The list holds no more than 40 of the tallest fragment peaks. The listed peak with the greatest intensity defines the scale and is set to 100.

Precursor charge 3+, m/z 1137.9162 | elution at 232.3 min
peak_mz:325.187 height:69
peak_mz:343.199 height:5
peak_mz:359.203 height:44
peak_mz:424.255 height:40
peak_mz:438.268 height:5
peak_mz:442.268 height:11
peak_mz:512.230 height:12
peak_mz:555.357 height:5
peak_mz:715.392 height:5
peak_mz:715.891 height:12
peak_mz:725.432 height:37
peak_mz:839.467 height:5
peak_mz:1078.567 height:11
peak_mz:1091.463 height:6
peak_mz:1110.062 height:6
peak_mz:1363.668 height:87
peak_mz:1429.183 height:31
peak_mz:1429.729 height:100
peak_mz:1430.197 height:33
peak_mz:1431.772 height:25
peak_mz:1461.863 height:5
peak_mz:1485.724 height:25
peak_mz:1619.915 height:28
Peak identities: 359.203 = y3; 725.432 = y7; 839.467 = y8; 1461.863 = y14; 1619.915 = y16; 1363.668 = y26 2+; 1429.183 = y27 2+; 1485.724 = y28 2+; 343.199 = b4; 442.268 = b5; 555.357 = b6; 325.187 = b4-H2O; 424.255 = b5-H2O
Possible sequences:
* GVVSVIMPVEDMPHDAN[Deamidated]GTPVDVVLNPLGVPSR [more likely than not, 75%]
Measured neutral mass: 3410.727 Da

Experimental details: Origin (species): Pseudomonas putida KT2440. The sample: strain: PaW85 (KT2440 isogenic); material: whole cells; genotype: wild type; medium: M9 glucose + casamino acids; time: mid-log phase. The protease here was trypsin. Acquisition instrument: LTQ Orbitrap XL.